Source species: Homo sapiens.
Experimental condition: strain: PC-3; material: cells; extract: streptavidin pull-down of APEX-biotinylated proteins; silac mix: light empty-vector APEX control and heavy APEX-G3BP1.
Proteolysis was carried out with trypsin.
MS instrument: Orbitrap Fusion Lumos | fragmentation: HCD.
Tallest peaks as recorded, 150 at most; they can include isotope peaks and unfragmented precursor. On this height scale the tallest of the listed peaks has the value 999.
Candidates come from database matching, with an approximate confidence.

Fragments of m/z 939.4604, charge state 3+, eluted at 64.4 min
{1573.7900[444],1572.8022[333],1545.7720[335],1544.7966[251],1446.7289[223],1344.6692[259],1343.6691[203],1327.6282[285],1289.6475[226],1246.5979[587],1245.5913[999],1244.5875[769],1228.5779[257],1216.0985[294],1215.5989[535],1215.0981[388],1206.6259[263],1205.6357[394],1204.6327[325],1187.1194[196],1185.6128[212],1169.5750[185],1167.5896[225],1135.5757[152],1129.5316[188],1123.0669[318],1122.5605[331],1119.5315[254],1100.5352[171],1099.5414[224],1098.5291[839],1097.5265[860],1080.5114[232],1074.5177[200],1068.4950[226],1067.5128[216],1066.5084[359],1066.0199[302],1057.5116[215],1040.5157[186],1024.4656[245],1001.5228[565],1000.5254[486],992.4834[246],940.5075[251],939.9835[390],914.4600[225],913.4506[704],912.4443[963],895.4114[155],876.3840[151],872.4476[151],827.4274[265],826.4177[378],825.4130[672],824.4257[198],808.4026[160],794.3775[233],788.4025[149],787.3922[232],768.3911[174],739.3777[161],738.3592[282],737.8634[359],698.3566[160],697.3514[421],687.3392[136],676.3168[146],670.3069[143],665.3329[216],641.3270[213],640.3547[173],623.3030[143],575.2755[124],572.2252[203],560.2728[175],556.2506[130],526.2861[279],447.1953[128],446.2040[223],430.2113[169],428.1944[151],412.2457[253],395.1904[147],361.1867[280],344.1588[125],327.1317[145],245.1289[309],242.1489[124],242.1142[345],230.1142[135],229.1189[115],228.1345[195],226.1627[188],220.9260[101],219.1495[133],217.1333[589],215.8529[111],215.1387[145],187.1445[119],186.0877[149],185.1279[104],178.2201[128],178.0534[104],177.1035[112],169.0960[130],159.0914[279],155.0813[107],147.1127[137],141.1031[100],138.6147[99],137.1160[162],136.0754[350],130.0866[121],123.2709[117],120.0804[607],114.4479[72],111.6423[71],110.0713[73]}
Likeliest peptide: SGPFGQIFR[+10.0083]PDNFVFGQSGAGNNWAK[+8.0142]
Confidence: 0.99
Alternative assignments: none found
PTMs: a heavy SILAC label on R9 and a heavy SILAC label on K26 | Elemental formula: C116[13C]12H180N30[15N]6O36 | Precursor mass error: +0.3 ppm | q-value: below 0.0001 | Neutral mass: 2815.359 Da
Fragment ions: 226.1627 is y2 +AK[+8.0142]; 412.2457 is y3 +W; 526.2861 is y4 +N; 697.3514 is y6 +GN; 768.3911 is y7 +A; 825.4130 is y8 +G; 912.4443 is y9 +S; 1040.5157 is y10 +Q; 1097.5265 is y11 +G; 1244.5875 is y12 +F; 1343.6691 is y13 +V; 242.1142 is b3 +SGP; 446.2040 is b5 +FG; 687.3392 is b7 +QI; 1000.5254 is b9 +FR[+10.0083]; 1572.8022 is b14; 137.1160 is y1-18; 623.3030 is y5-17; 895.4114 is y9-17; 1080.5114 is y11-17; 794.3775 is y15-17^2; 428.1944 is b5-18; 556.2506 is b6-18; 1544.7966 is a14; 186.0877 is int. GAG; 327.1317 is int. PDN; 344.1588 is int. QSGA; 361.1867 is int. NFV; 430.2113 is int. PFGQ; 120.0804 is Imm-F; 159.0914 is Imm-W; 698.3566 is y6+i; 826.4177 is y8+i; 827.4274 is y8+2i; 913.4506 is y9+i; 914.4600 is y9+2i; 1001.5228 is b9+i; 1098.5291 is y11+i; 1099.5414 is y11+2i; 1100.5352 is y11+3i; 1245.5913 is y12+i; 1246.5979 is y12+2i; 1344.6692 is y13+i